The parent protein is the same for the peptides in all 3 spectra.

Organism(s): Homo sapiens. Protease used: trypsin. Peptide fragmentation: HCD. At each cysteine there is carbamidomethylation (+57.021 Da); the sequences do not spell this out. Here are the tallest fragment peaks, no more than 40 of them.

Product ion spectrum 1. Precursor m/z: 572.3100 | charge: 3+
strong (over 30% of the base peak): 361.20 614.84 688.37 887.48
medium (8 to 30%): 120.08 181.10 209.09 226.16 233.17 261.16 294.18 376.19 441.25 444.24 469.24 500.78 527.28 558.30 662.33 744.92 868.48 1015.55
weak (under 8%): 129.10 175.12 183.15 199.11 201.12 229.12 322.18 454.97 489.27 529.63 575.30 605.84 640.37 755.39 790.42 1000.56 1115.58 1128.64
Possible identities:
1) EPLFLDLPKSVDWR (99%)
Fragment assignments: 175.12 (y1), 361.20 (y2), 575.30 (y4), 662.33 (y5), 790.42 (y6), 887.48 (y7), 444.24 (y7²⁺), 1000.56 (y8), 500.78 (y8²⁺), 1115.58 (y9), 558.30 (y9²⁺), 614.84 (y10²⁺), 688.37 (y11²⁺), 744.92 (y12²⁺), 605.84 (y10-H2O²⁺), 209.09 (b2-H2O), 322.18 (b3-H2O), 469.24 (b4-H2O), 199.11 (a2), 201.12 (LD-CO internal), 226.16 (PK internal), 229.12 (LD internal), 233.17 (LF-CO internal), 261.16 (LF internal), 376.19 (FLD internal), 489.27 (LFLD internal), 527.28 (PKSVD internal), 120.08 (imm. F)

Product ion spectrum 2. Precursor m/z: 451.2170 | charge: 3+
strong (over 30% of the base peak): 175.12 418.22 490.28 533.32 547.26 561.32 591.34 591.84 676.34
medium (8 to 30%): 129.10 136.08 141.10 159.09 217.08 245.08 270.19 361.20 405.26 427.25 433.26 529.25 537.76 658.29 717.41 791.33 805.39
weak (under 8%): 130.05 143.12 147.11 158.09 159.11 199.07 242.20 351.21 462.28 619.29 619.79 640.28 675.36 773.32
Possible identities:
1) RLYGAN[+0.9840]EEGWR (99%)
Fragment assignments: 175.12 (y1), 361.20 (y2), 418.22 (y3), 547.26 (y4), 791.33 (y6), 270.19 (b2), 433.26 (b3), 490.28 (b4), 561.32 (b5), 676.34 (b6), 805.39 (b7), 158.09 (y1-NH3), 529.25 (y4-H2O), 658.29 (y5-H2O), 773.32 (y6-H2O), 242.20 (a2), 405.26 (a3), 462.28 (a4), 533.32 (a5), 217.08 (N[+0.9840]E-CO internal), 245.08 (N[+0.9840]E internal), 136.08 (imm. Y), 159.09 (imm. W)

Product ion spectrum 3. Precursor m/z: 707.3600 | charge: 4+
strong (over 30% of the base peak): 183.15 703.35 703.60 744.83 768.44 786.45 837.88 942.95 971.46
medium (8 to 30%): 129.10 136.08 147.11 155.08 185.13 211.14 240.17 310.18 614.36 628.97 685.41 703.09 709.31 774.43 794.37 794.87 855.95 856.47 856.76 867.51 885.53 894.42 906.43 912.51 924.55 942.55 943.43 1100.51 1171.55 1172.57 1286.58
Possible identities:
1) ALMKAVATVGPISVAMDAGHSSFQFYK (99%)
Fragment assignments: 147.11 (y1), 310.18 (y2), 906.43 (y7), 1100.51 (y9), 1171.55 (y10), 1286.58 (y11), 709.31 (y12²⁺), 744.83 (y13²⁺), 794.37 (y14²⁺), 837.88 (y15²⁺), 894.42 (y16²⁺), 942.95 (y17²⁺), 628.97 (y17³⁺), 971.46 (y18²⁺), 185.13 (b2), 614.36 (b6), 685.41 (b7), 786.45 (b8), 885.53 (b9), 942.55 (b10), 129.10 (y1-H2O), 768.44 (b8-H2O), 867.51 (b9-H2O), 924.55 (b10-H2O), 155.08 (GP internal), 183.15 (PI-CO internal), 211.14 (PI internal), 136.08 (imm. Y), 794.87 (y14²⁺ 13C)

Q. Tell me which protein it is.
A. Cathepsin L2 (CTSV, O60911).

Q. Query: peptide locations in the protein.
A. RLYGANEEGWR (38-48), EPLFLDLPKSVDWR (108-121), ALMKAVATVGPISVAMDAGHSSFQFYK (235-261).

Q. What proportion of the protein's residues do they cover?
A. 16% of the protein: 52 of 334 residues.